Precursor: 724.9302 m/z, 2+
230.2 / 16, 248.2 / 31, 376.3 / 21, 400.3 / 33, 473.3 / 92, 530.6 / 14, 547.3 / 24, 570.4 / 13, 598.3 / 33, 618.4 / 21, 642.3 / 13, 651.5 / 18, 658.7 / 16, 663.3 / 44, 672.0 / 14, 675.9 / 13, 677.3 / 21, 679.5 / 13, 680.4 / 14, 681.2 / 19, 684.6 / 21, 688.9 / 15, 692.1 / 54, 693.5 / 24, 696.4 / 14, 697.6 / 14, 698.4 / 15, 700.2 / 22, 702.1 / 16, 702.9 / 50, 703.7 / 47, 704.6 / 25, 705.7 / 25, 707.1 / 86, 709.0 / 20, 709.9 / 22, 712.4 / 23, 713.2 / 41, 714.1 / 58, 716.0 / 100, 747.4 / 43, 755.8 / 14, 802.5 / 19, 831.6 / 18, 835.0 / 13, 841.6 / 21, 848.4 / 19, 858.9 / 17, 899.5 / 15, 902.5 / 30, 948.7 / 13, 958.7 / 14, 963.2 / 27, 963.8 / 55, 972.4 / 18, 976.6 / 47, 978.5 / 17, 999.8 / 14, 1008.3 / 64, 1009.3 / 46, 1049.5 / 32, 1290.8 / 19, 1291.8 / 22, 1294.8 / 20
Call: [TMT6plex]-K[Acetyl]FAETQPK[TMT6plex]
Certainty: firm
Modified residues: a TMT 6/10/11-plex tag on the N-terminus, acetylation on K1 and a TMT 6/10/11-plex tag on K8
Chemical formula: C61[13C]8H111N13[15N]2O18
Calculated monoisotopic mass: 1447.8441 Da
Mass error: +1.2 ppm
Explained intensity: 26%
Backbone bonds with an ion: 7 of 7
Protein match: Elongation factor 1-gamma (EEF1G, P26641)
Protein's organism: Homo sapiens
Precursor neutral mass: 1447.846 Da
Stretches of unproven order: none
Labelled peaks: 716.0 precursor-H2O++, 473.3 y2, 976.6 b6, 747.4 b4, 400.3 b1, 1049.5 y7, 902.5 y6, 547.3 b2, 376.3 y1, 618.4 b3, 848.4 b5

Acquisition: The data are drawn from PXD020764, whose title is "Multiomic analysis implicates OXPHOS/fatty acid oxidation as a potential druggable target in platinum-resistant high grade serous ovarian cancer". Taxon: Homo sapiens. The sample: material: cells; health: high grade serous ovarian cancer; extract: acetyl-lysine peptide enrichment (acetylome); multiplexed conditions: cell line pairs (platinum-sensitive and resistant), carboplatin 8 h, 24 h or vehicle, plus bridge channel. The proteins were cleaved with trypsin. Precursors were fragmented using CID; instrument: Orbitrap Fusion. Fragment masses are of low resolution, good to about 0.5 m/z.